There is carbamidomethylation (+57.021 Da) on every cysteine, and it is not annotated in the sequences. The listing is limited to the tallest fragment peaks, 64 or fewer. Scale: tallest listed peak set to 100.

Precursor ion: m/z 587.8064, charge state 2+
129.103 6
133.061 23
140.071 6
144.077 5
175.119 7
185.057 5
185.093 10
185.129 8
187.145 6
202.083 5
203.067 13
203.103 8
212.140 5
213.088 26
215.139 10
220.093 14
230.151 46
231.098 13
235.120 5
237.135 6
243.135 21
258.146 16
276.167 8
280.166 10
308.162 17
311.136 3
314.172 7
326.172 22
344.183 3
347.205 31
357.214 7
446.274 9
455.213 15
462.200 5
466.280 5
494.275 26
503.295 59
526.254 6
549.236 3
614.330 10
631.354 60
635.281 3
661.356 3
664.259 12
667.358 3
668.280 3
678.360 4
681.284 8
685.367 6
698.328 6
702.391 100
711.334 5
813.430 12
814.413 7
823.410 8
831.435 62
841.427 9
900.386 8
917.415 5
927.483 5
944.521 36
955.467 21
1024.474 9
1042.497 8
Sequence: ETLEAQGVATR 99%
Elemental formula: C48H83N15O19
Precursor mass error: -0.6 ppm
Explained intensity: 60%
Bond coverage: 9 of 10
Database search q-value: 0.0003
Precursor neutral mass: 1173.598 Da
Residues whose order the peaks leave open: E1-T2
Fragment matches:
129.103 6 ?
133.061 23 ?
140.071 6 ?
144.077 5 ?
175.119 7 y1
185.057 5 ?
185.093 10 ?
185.129 8 ?
187.145 6 internal TL-CO
202.083 5 ?
203.067 13 ?
203.103 8 a2
212.140 5 ?
213.088 26 b2-H2O
215.139 10 internal TL
220.093 14 ?
230.151 46 ?
231.098 13 b2
235.120 5 ?
237.135 6 ?
243.135 21 internal LE
258.146 16 ?
276.167 8 y2
280.166 10 ?
308.162 17 ?
311.136 3 ?
314.172 7 internal LEA
326.172 22 b3-H2O
344.183 3 b3
347.205 31 y3
357.214 7 ?
446.274 9 y4
455.213 15 b4-H2O
462.200 5 ?
466.280 5 ?
494.275 26 ?
503.295 59 y5
526.254 6 b5-H2O
549.236 3 ?
614.330 10 y6-NH3
631.354 60 y6
635.281 3 ?
661.356 3 ?
664.259 12 ?
667.358 3 ?
668.280 3 ?
678.360 4 ?
681.284 8 ?
685.367 6 y7-NH3
698.328 6 ?
702.391 100 y7
711.334 5 b7-H2O
813.430 12 y8-H2O
814.413 7 y8-NH3
823.410 8 ?
831.435 62 y8
841.427 9 ?
900.386 8 ?
917.415 5 ?
927.483 5 ?
944.521 36 y9
955.467 21 ?
1024.474 9 ?
1042.497 8 ?

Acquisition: Peptides were produced with trypsin as the protease. MS/MS on Q Exactive, fragmentation by HCD.